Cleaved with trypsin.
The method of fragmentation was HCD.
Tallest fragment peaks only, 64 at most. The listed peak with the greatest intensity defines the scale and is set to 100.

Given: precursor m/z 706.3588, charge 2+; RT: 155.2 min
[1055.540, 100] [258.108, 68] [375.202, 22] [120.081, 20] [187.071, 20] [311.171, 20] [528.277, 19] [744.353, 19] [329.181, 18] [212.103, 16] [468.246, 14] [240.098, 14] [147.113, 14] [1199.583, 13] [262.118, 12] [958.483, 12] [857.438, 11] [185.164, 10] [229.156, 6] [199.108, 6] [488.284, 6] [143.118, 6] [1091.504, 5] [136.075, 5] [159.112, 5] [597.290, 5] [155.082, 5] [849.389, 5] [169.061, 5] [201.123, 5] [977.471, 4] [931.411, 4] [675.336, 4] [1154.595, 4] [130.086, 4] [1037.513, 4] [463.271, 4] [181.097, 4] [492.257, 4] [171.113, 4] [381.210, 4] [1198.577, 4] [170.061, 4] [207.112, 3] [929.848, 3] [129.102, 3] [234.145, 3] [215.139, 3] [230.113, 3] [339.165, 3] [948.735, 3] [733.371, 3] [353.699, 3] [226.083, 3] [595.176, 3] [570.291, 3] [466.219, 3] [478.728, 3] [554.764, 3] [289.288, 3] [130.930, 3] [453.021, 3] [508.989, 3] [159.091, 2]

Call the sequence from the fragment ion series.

The precursor at m/z 706.3588, charge 2+, has a neutral mass of 1410.703 Da.

From a start of water plus a proton (19.018), the y ions read from the C-terminal end:
y1 147.113: +128.095 = K
y2 234.145: +87.032 = S
y3 381.210: +147.065 = F
y4 468.246: +87.036 = S
y5 597.290: +129.044 = E
y6 744.353: +147.063 = F
y7 857.438: +113.085 = L/I
y8 958.483: +101.045 = T
y9 1055.540: +97.057 = P
y10 1154.595: +99.055 = V
From the final y ion to the whole peptide (MH+): 257.12 = a gap that fits A + W, or E + Q (order open)

b ions, from the N-terminus, starting at a proton (1.007):
b ion 187.071: +186.064 = a gap that fits W, or A + D, or E + G (order open)
b ion 258.108: +71.037 = A

From these steps alone: [186.064 Da]AVPTLFESFSK. Each L may be isoleucine.

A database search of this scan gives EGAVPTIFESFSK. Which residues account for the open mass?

186.064 Da is EG, whose residues add up to 186.064.
Whole peptide: calculated 1410.703 Da, measured 1410.703.

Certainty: firm
What each peak is:
ion	m/z
y1 +K	147.113
y2 +S	234.145
y3 +F	381.210
y4 +S	468.246
y5 +E	597.290
y6 +F	744.353
y7 +I	857.438
y8 +T	958.483
y9 +P	1055.540
y9++	528.277
y10 +V	1154.595
b2 +EG	187.071
b3 +A	258.108
y1-H2O	129.102
y1-NH3	130.086
y9-H2O	1037.513
b2-H2O	169.061
b3-H2O	240.098
b4-H2O	339.165
a3	230.113
internal-AV-CO	143.118
internal-AV	171.113
internal-PT-H2O	181.097
internal-PT	199.108
internal-TI	215.139
internal-PTIFES	675.336
immonium F	120.081